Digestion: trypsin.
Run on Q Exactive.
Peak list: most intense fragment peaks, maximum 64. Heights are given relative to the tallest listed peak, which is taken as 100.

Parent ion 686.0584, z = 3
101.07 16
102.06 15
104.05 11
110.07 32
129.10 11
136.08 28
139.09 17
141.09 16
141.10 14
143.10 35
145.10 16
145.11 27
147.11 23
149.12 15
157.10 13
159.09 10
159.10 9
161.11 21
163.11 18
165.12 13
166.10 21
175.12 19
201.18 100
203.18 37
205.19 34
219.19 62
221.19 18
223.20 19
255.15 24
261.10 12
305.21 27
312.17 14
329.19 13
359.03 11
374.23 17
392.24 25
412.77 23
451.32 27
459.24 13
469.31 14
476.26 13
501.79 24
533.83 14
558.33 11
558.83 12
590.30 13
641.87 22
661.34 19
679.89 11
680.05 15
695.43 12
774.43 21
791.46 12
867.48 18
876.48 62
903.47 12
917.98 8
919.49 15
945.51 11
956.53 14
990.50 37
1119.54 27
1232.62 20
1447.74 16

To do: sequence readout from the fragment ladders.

Neutral precursor mass: 2055.153 Da, from m/z 686.0584 at charge 3+.

y ions in order from the C-terminus, measured from water plus a proton (19.018):
y1 175.12: +156.10 = R
y3 329.19: +154.07 = a gap that may be G + P (this step gives no order)
y4 476.26: +147.07 = F
y5 590.30: +114.04 = N
y6 661.34: +71.04 = A
y7 774.43: +113.09 = L/I
y8 903.47: +129.04 = E
y9 990.50: +87.03 = S
y10 1119.54: +129.04 = E
y11 1232.62: +113.08 = L/I
The whole peptide (MH+) lies 823.54 above the last y ion, matching a gap that may be K(+304.21) + S, after taking off the terminal +304.21 (this step gives no order)

Reading, N- to C-terminus: {823.54}LESELANF{154.07}R (unresolved stretches are given as masses). Read L as L or I.

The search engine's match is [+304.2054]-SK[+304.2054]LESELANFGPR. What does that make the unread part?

823.54 = [+304.2054]-SK[+304.2054] (calculated 823.538)
154.07 = GP (calculated 154.074)
Total: 2055.157 Da calculated, 2055.153 Da from the precursor.

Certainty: 99%
Assigned peaks: y1 +R = 175.12 | y3 +GP = 329.19 | y4 +F = 476.26 | y5 +N = 590.30 | y6 +A = 661.34 | y7 +L = 774.43 | y8 +E = 903.47 | y9 +S = 990.50 | y10 +E = 1119.54 | y11 +L = 1232.62 | b1 +[+304.2054]-S = 392.24 | b2++ +K[+304.2054] = 412.77 | b3++ +L = 469.31 | b4++ +E = 533.83 | b6++ +SE = 641.87 | y2-NH3 = 255.15 | y3-NH3 = 312.17 | y4-NH3 = 459.24 | parent-H2O+++ = 680.05 | immonium E = 102.06